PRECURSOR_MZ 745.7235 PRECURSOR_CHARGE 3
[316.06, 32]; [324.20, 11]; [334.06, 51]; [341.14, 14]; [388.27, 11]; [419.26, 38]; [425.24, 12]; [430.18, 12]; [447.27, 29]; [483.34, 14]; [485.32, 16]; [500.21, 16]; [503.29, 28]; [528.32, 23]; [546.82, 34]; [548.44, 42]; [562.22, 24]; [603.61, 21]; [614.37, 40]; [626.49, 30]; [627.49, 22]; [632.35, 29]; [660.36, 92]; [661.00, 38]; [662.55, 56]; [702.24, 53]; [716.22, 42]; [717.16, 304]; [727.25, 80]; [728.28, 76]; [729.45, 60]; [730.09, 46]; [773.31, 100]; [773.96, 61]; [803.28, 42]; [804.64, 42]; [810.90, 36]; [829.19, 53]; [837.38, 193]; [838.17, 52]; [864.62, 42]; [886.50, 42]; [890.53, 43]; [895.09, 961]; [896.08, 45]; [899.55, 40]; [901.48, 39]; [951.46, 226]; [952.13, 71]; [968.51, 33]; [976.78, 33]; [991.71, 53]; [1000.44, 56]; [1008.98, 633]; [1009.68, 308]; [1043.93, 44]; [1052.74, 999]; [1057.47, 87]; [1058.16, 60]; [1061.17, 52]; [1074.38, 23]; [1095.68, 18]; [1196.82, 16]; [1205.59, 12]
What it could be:
1. MSDLDQILNLVEEAK[Label:13C(6)15N(2)]ELMK[Label:13C(6)15N(2)] - near certain, 99%
Mods: a heavy SILAC label on K15 and a heavy SILAC label on K19
Elemental formula: C83[13C]12H163N19[15N]4O33S2
Mass error: -1.0 ppm
Matched intensity: 65%
Backbone bonds with an ion: 12 of 18
Protein match: Acetyltransferase, GNAT family protein (NWMN_1331, A0A0H3KGF0)
Protein positions: 7-25
Order not shown by the fragments: V11-E12, E13-K15, E16-K19
Interpreted peaks: 528.32 y4, 864.62 y7, 546.82 y9++, 1205.59 y10, 603.61 y10++, 660.36 y11++, 717.16 y12++, 773.31 y13++, 837.38 y14++, 895.09 y15++, 951.46 y16++, 1008.98 y17++, 1052.74 y18++, 334.06 b3, 447.27 b4, 562.22 b5, 803.28 b7, 316.06 b3-H2O

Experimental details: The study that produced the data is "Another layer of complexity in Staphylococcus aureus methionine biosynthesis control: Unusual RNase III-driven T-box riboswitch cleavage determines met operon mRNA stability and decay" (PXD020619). The sample was obtained from Staphylococcus aureus subsp. aureus str. Newman. The protease used was trypsin. Low-resolution MS/MS; allow 0.5 m/z on fragment masses.